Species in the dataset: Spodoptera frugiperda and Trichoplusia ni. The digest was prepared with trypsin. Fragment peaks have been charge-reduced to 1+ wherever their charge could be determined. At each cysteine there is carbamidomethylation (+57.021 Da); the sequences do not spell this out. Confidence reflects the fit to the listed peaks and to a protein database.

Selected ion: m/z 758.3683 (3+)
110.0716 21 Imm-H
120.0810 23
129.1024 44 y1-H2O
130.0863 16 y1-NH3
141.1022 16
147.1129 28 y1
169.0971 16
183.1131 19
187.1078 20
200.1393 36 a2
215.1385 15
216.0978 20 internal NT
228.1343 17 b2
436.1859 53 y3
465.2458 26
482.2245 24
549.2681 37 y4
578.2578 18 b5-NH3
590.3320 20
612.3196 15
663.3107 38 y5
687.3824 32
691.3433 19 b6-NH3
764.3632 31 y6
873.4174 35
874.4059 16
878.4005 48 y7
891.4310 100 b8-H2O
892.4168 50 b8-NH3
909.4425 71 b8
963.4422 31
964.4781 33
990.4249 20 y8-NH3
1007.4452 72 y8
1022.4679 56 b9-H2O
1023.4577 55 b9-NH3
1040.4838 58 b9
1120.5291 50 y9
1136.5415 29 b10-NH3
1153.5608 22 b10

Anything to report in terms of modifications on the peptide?
No, none.

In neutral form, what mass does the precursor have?
2272.083 Da, the result of (m/z minus 1.00728) times 3.

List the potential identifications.
QVTEHLSNMLIENTNLCEK
Match confidence: 99%
Alternative assignments: none found